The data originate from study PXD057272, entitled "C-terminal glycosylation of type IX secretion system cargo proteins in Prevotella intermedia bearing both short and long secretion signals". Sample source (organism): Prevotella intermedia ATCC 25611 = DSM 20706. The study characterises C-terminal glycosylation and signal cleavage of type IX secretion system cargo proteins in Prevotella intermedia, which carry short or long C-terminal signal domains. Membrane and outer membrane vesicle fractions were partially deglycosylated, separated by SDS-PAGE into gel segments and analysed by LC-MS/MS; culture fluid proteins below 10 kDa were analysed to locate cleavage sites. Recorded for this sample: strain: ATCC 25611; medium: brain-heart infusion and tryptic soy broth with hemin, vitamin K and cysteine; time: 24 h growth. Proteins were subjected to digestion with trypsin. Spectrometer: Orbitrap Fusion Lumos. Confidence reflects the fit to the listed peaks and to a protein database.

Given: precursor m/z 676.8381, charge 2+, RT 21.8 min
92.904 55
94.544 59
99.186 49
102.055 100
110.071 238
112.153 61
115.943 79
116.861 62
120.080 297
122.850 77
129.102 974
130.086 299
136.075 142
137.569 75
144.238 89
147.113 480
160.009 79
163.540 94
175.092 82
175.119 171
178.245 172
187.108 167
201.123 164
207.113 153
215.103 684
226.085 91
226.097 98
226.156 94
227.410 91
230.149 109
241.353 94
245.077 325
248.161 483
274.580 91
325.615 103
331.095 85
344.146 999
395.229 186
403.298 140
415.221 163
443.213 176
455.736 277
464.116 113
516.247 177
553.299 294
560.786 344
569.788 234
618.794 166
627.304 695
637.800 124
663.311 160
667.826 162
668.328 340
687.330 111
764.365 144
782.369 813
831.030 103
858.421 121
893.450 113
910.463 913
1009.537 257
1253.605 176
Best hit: VDEVKNDGTFTK
ID confidence: 99%
Chemical formula: C58H93N15O22 | Monoisotopic mass: 1351.6620 Da | Precursor error: -0.2 ppm | Intensity explained: 72% | Backbone bonds with an ion: 10 of 11 | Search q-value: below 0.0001 | Observed mass: 1351.662 Da
Fragment annotation:
imm. E 102.055
imm. F 120.080
y_1-H2O 129.102
y_1-NH3 130.086
y_1 147.113
a_2 187.108
b_2 215.103
y_2-H2O 230.149
internal DE 245.077
y_2 248.161
b_3 344.146
y_3 395.229
a_4 415.221
b_4 443.213
y_8^2 455.736
y_5 553.299
y_10-H2O^2 560.786
y_10^2 569.788
y_11-NH3^2 618.794
y_11^2 627.304
y_6 668.328
y_7-H2O 764.365
y_7 782.369
y_8 910.463
y_9 1009.537
y_11 1253.605